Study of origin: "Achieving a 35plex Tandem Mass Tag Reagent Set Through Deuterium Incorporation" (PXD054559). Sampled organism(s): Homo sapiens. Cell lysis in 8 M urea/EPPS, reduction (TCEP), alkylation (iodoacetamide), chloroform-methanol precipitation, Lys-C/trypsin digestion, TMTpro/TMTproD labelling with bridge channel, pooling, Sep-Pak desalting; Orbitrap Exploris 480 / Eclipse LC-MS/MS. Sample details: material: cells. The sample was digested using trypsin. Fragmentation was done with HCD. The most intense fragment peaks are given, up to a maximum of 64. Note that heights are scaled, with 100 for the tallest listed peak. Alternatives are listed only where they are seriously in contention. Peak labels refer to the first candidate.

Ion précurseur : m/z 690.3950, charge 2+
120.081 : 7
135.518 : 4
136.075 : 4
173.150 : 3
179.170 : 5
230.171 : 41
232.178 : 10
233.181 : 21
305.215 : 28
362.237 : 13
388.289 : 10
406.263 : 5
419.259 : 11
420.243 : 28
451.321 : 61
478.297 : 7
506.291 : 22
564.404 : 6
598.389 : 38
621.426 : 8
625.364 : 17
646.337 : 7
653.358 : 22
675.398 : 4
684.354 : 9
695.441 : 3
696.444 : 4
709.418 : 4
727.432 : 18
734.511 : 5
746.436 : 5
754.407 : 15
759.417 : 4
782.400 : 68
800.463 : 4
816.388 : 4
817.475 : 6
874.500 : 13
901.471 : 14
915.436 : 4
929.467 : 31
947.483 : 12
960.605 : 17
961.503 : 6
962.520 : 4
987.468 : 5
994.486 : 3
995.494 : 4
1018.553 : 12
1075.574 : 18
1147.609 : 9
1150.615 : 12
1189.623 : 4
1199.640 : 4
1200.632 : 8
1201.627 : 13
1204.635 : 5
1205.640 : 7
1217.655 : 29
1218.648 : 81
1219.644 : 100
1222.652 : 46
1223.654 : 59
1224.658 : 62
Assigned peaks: 120.08 [imm F]; 305.22 [whole tag]; 362.24 [b1]; 419.26 [b2]; 451.32 [y1]; 478.30 [a3]; 506.29 [b3]; 598.39 [y2]; 625.36 [a4]; 653.36 [b4]; 709.42 [y3-H2O]; 727.43 [y3]; 754.41 [a5]; 782.40 [b5]; 874.50 [y4]; 901.47 [a6]; 929.47 [b6]; 1018.55 [y6]
Sequence: (+304.21)-GGSFEFK(+304.21)
Est. probability: 99%
Competing matches: none
Theoretical neutral mass: 1378.7742 Da | Error: +0.9 ppm | Share of listed intensity explained: 36% | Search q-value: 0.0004 | Source protein: Protein virilizer homolog (VIRMA, Q69YN4) | Protein positions: 1023-1029 | Taxon: Homo sapiens